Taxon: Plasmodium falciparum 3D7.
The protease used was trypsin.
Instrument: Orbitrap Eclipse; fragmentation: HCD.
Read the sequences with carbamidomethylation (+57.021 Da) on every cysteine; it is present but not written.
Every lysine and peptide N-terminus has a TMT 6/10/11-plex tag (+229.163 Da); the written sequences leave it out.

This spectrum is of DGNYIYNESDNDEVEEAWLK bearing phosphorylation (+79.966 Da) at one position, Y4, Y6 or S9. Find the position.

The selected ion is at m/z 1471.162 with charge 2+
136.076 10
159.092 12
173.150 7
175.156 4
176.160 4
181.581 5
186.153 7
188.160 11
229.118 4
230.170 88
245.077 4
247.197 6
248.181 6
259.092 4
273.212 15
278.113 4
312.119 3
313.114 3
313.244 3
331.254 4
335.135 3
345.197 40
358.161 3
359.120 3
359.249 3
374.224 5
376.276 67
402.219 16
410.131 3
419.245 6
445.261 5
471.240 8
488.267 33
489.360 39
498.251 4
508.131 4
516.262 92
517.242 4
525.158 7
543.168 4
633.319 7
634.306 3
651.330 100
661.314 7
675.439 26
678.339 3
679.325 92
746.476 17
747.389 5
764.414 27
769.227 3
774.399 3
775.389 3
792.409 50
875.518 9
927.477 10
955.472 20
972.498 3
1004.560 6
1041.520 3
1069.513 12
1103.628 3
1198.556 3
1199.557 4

b6 at 955.472, b7 at 1069.513 and b8 at 1198.556 can be explained by S9 but not by Y6. Judged by b4 at 679.325, b5 at 792.409 and b6 at 955.472, the fit is to S9 and not to Y4. Localized to S9: DGNYIYNES[Phospho]DNDEVEEAWLK.

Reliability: secure
Ions assigned: 376.276 -> y1, 489.360 -> y2, 675.439 -> y3, 746.476 -> y4, 875.518 -> y5, 1004.560 -> y6, 1103.628 -> y7, 345.197 -> b1, 402.219 -> b2, 516.262 -> b3, 679.325 -> b4, 792.409 -> b5, 955.472 -> b6, 1069.513 -> b7, 1198.556 -> b8, 359.249 -> y1-17, 498.251 -> b3-18, 661.314 -> b4-18, 774.399 -> b5-18, 775.389 -> b5-17, 374.224 -> a2, 488.267 -> a3, 651.330 -> a4, 764.414 -> a5, 927.477 -> a6, 1041.520 -> a7, 229.118 -> EV internal, 245.077 -> DE internal, 259.092 -> EE internal, 278.113 -> NY internal, 335.135 -> GNY internal, 358.161 -> EVE internal, 359.120 -> NDE internal, 136.076 -> Y immonium, 159.092 -> W immonium, 230.170 -> whole tag, 1199.557 -> b8 isotope